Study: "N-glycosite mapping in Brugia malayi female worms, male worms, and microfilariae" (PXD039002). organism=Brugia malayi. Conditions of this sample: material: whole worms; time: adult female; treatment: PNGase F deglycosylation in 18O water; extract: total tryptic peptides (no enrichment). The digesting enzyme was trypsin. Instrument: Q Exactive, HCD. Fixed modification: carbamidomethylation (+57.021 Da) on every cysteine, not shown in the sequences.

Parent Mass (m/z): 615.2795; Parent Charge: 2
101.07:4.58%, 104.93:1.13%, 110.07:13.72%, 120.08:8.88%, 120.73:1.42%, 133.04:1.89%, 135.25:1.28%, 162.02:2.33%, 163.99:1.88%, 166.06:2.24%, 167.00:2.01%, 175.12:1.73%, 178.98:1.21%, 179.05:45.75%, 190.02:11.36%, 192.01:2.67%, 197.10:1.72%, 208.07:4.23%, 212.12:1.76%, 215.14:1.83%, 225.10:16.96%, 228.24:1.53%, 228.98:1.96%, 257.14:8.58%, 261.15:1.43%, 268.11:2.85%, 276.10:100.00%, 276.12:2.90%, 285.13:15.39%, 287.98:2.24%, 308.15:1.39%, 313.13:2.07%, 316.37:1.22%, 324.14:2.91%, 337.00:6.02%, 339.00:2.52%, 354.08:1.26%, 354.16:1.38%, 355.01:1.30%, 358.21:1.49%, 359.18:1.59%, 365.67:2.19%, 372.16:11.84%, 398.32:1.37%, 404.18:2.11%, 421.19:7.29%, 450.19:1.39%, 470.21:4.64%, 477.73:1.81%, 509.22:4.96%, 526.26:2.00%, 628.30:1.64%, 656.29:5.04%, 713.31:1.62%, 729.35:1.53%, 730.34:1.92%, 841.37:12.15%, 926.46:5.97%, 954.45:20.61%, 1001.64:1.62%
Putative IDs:
  SHFHFGQLPC, probability 99%
Formula: C56H76N16O14S | Monoisotopic mass: 1228.5448 Da | Observed mass: 1228.544 Da | Specificity: one end was not made by the enzyme
Peak annotations:
101.07:4.58% Imm-Q, 104.93:1.13% ?, 110.07:13.72% Imm-H, 120.08:8.88% Imm-F, 120.73:1.42% ?, 133.04:1.89% Imm-C(cam), 135.25:1.28% ?, 162.02:2.33% ?, 163.99:1.88% ?, 166.06:2.24% ?, 167.00:2.01% ?, 175.12:1.73% ?, 178.98:1.21% ?, 179.05:45.75% y1, 190.02:11.36% ?, 192.01:2.67% ?, 197.10:1.72% a2, 208.07:4.23% ?, 212.12:1.76% ?, 215.14:1.83% ?, 225.10:16.96% b2, 228.24:1.53% ?, 228.98:1.96% ?, 257.14:8.58% int. HF-CO, 261.15:1.43% ?, 268.11:2.85% ?, 276.10:100.00% y2, 276.12:2.90% ?, 285.13:15.39% int. HF, 287.98:2.24% ?, 308.15:1.39% ?, 313.13:2.07% ?, 316.37:1.22% ?, 324.14:2.91% ?, 337.00:6.02% ?, 339.00:2.52% ?, 354.08:1.26% ?, 354.16:1.38% b3-H2O, 355.01:1.30% ?, 358.21:1.49% ?, 359.18:1.59% ?, 365.67:2.19% ?, 372.16:11.84% b3, 398.32:1.37% ?, 404.18:2.11% ?, 421.19:7.29% b7++, 450.19:1.39% ?, 470.21:4.64% int. HFGQ, 477.73:1.81% b8++, 509.22:4.96% b4, 526.26:2.00% b9++, 628.30:1.64% a5, 656.29:5.04% b5, 713.31:1.62% b6, 729.35:1.53% ?, 730.34:1.92% ?, 841.37:12.15% b7, 926.46:5.97% a8, 954.45:20.61% b8, 1001.64:1.62% ?